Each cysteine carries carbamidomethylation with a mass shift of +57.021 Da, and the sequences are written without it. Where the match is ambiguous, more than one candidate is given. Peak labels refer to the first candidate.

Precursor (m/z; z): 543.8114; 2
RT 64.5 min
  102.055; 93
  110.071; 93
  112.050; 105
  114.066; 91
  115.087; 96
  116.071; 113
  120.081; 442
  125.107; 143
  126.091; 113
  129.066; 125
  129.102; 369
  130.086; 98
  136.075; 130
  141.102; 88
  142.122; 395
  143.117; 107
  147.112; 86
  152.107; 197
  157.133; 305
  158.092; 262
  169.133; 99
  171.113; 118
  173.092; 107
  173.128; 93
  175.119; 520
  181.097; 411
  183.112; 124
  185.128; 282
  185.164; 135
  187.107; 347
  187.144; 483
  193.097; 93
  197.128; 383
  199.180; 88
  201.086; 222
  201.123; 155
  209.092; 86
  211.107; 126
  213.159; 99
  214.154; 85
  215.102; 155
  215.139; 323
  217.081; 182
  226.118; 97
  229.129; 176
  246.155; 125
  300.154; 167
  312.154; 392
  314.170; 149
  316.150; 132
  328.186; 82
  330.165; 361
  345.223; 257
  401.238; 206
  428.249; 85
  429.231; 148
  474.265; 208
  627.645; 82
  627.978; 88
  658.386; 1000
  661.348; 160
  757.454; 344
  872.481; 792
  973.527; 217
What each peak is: {"y(1) +R": 175.119, "y(2) +A": 246.155, "y(3) +V": 345.223, "y(4) +E": 474.265, "y(6) +IA": 658.386, "y(7) +V": 757.454, "y(8) +D": 872.481, "y(9) +T": 973.527, "b(2) +LT": 215.139, "b(3) +D": 330.165, "b(4) +V": 429.231, "y(1)-NH3": 158.092, "y(2)-NH3": 229.129, "b(2)-H2O": 197.128, "b(3)-H2O": 312.154, "a(2)": 187.144, "a(4)": 401.238, "internal VA-CO": 143.117, "internal IA-CO": 157.133, "internal VA": 171.113, "internal AE-CO": 173.092, "internal IA": 185.128, "internal VI-CO": 185.164, "internal DV-CO": 187.107, "internal AE": 201.086, "internal VI": 213.159, "internal DV": 215.102, "internal TD": 217.081, "internal AEV": 300.154, "internal IAE": 314.170, "internal TDV": 316.150, "internal DVI": 328.186, "imm. E": 102.055}
Rank 1: LTDVIAEVAR - secure
Modified residues: none; Share of listed intensity explained: 66%; Backbone bonds with an ion: 8 of 9; Protein: BMA-IMB-3, isoform e (Bma-imb-3, A0A1P6BWR2); Location: 138-147; Precursor neutral mass: 1085.608 Da; Order not fixed by the main ion series: I5-A6

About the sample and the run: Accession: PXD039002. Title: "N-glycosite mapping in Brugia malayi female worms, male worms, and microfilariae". The origin of the sample is Brugia malayi. Sample conditions: material: microfilariae; time: microfilariae; treatment: PNGase F deglycosylation in 18O water; extract: total tryptic peptides (no enrichment). The proteins underwent trypsin digestion. The instrument in this experiment was Q Exactive; ions were fragmented by HCD.